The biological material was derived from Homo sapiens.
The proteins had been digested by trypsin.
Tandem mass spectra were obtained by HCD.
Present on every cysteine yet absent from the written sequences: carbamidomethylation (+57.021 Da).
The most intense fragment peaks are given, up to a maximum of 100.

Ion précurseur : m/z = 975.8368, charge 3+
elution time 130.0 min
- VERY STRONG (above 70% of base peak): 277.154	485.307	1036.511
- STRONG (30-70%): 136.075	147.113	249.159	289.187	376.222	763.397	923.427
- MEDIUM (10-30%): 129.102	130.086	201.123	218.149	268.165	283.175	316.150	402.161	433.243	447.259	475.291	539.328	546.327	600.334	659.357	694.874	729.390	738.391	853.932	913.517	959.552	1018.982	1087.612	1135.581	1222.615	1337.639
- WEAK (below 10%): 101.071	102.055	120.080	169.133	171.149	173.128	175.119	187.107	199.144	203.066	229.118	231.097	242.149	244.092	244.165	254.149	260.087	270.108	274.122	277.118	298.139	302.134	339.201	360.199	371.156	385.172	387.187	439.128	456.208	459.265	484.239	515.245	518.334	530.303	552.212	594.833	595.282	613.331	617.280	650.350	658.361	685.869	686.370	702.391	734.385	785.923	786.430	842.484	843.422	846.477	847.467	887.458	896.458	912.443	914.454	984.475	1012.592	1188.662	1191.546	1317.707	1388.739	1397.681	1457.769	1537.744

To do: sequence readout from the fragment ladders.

With m/z 975.8368 and charge 3+, the precursor has a neutral mass of 2924.489 Da.

y ions: C-terminus first, starting mass water plus a proton (19.018):
y1 147.113: +128.095 = K
y2 218.149: +71.036 = A
y3 289.187: +71.038 = A
y5 485.307: +196.120 = tentatively P + V, order unknown
y6 600.334: +115.027 = D
y7 763.397: +163.063 = Y
y8 923.427: +160.030 = C(+57.02)
y9 1036.511: +113.084 = L/I
y10 1135.581: +99.070 = V
y11 1222.615: +87.034 = S
y12 1337.639: +115.024 = D
y14 1537.744: +200.105 = tentatively L/I + S, or T + V, order unknown
Going from the last y ion to the whole peptide (MH+): 1387.75 = a stretch that the mass alone does not identify

b ladder, read from the N-terminal end, beginning with a proton (1.007):
b2 277.154: +276.147 = tentatively L/I + Y, order unknown
b3 376.222: +99.068 = V
b4 475.291: +99.069 = V
b5 546.327: +71.036 = A
b(n) 846.477: +300.150 = a stretch that the mass alone does not identify
b(n) 959.552: +113.075 = L/I
b(n) 1087.612: +128.060 = Q
b(n) 1188.662: +101.050 = T
b(n) 1317.707: +129.045 = E
b(n) 1388.739: +71.032 = A

Reading, N- to C-terminus: <276.147>VVA<300.150>LQTEA<200.105>DSVLCYD<196.120>AAK (unresolved stretches are given as masses). Any L could be I.

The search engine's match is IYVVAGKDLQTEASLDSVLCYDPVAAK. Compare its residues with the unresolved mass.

276.147: IY, 276.147 by calculation
300.150: GKD, 300.143 by calculation
200.105: SL, 200.116 by calculation
196.120: PV, 196.121 by calculation
Total: 2924.484 Da calculated, 2924.489 Da from the precursor.

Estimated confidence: very high
Assignments: 101.07 Imm-Q | 102.06 Imm-E | 129.10 y1-H2O | 130.09 y1-NH3 | 136.08 Imm-Y | 147.11 y1 | 171.15 internal VV-CO | 187.11 internal SV | 199.14 internal VV | 201.12 y2-NH3 | 203.07 internal DS | 218.15 y2 | 229.12 internal DL | 231.10 internal TE | 242.15 internal LQ | 249.16 a2 | 268.17 internal PVA | 274.12 internal LC | 277.15 b2 | 289.19 y3 | 298.14 internal SLD-H2O | 302.13 internal TEA | 316.15 internal SLD | 339.20 internal PVAA | 376.22 b3 | 387.19 internal ASLD | 433.24 internal YVVA | 439.13 internal CYD | 475.29 b4 | 485.31 y5 | 518.33 a5 | 546.33 b5 | 552.21 internal LCYD | 594.83 b11²⁺ | 600.33 y6 | 650.35 b12-H2O²⁺ | 659.36 b12²⁺ | 685.87 b13-H2O²⁺ | 686.37 b13-H2O²⁺ M+1 | 694.87 b13²⁺ | 729.39 b14-H2O²⁺ | 738.39 b14²⁺ | 763.40 y7 | 785.92 b15-H2O²⁺ | 786.43 b15-H2O²⁺ M+1 | 846.48 b8 | 923.43 y8 | 959.55 b9 | 1036.51 y9 | 1087.61 b10 | 1135.58 y10 | 1188.66 b11 | 1222.62 y11 | 1317.71 b12 | 1337.64 y12 | 1388.74 b13 | 1457.77 b14-H2O | 1537.74 y14